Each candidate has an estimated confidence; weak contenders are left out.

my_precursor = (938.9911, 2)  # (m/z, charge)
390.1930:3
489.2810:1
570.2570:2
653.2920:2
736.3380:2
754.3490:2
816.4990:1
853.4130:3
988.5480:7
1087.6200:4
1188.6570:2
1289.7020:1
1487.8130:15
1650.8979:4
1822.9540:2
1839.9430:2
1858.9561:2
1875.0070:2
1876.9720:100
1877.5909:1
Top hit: EPYPTTTVGDTLIVSQR (99%)
Modified residues: none
Molecular formula: C82H133N21O29
Calculated monoisotopic mass: 1875.9578 Da
Precursor error: +5.2 ppm
Explained intensity: 87%
Backbone bonds with an ion: 8 of 16
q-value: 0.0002
Residues whose order the peaks leave open: E1-P2, P4-T5, G9-D10, T11-I13, V14-R17
Matched peaks: 1876.9720 -> p; 1487.8130 -> y14; 988.5480 -> y9; 1650.8979 -> y15; 1087.6200 -> y10; 570.2570 -> b5-H2O; 1188.6570 -> y11; 489.2810 -> y4; 1289.7020 -> y12; 816.4990 -> y7

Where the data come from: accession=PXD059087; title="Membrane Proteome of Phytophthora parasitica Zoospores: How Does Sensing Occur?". Sample from Phytophthora nicotianae. Sample details: material: zoospore flagella membrane fraction; time: zoospore stage; medium: V8 liquid medium, then 2% water agar for 7 days, zoospores released in water; extract: membrane-enriched (Mem-PER), SDS-PAGE gel band in-gel tryptic digest. Protease used: trypsin. Measured on timsTOF Pro.